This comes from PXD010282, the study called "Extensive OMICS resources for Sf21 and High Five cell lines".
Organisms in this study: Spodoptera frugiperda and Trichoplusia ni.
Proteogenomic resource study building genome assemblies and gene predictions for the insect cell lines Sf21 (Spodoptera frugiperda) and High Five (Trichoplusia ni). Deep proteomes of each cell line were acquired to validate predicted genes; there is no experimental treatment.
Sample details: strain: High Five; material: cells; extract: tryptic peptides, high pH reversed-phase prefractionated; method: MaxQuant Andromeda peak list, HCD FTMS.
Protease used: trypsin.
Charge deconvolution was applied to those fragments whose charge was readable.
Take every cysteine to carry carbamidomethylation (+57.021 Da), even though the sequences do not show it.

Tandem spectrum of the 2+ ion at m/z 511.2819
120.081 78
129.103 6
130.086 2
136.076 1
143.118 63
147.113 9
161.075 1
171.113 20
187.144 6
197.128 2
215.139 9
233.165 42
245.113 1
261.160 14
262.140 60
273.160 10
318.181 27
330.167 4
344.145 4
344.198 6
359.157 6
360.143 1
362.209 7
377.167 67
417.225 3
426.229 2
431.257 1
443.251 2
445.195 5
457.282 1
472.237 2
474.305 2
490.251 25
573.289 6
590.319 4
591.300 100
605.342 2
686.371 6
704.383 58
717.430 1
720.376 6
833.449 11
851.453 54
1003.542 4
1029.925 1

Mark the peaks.
ion	m/z
y(1) +K	147.11
y(2) +D	262.14
y(3) +N[Deamidated]	377.17
y(4) +I	490.25
y(5) +T	591.30
y(6) +I	704.38
y(7) +F	851.45
y(7)^2+	426.23
b(2) +GL	171.11
b(3) +F	318.18
y(1)-H2O	129.10
y(1)-NH3	130.09
y(2)-NH3	245.11
y(3)-H2O	359.16
y(3)-NH3	360.14
y(4)-H2O	472.24
y(5)-H2O	573.29
y(6)-H2O	686.37
y(7)-H2O	833.45
y(7)-H2O^2+	417.23
a(2)	143.12
int IT-CO	187.14
int IT-H2O	197.13
int IT	215.14
int LF-CO	233.17
int LF	261.16
int TIN[Deamidated]	330.17
int IN[Deamidated]D	344.15
int FIT-H2O	344.20
int FIT	362.21
int ITIN[Deamidated]	443.25
int TIN[Deamidated]D	445.20
imm F	120.08

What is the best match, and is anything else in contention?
{"GLFITIN[Deamidated]DK": "99%"}

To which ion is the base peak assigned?
m/z 591.300 is y(5): the last 5 residues (TINDK), charge 1+.

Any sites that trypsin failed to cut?
No.

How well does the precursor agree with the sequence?
The theoretical value, m/z 511.2819, yields a relative error of +0.1 ppm.